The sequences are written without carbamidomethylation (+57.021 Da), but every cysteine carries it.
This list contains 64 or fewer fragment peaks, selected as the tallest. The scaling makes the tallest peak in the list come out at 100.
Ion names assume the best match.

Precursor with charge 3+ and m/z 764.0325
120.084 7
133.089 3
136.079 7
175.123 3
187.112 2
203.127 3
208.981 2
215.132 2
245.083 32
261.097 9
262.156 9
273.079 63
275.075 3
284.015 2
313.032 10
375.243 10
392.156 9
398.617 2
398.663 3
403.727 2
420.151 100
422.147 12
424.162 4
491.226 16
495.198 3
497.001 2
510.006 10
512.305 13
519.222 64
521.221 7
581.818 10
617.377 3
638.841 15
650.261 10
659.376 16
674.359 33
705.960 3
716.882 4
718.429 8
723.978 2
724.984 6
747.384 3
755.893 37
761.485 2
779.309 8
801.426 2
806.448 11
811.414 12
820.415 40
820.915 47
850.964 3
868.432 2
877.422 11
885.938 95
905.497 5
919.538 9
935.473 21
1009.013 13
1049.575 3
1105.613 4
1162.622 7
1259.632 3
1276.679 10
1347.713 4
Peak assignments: 1162.622 y10, 1259.632 y11-17
Rank 1: LCFVMEYANGGELFFHLSR
Confidence in the match: 60%
Competing matches: none
Neutral mass: 2289.076 Da

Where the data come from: Biological source: Homo sapiens. Peptides were generated by digestion with trypsin. The experiment used HCD for fragmentation.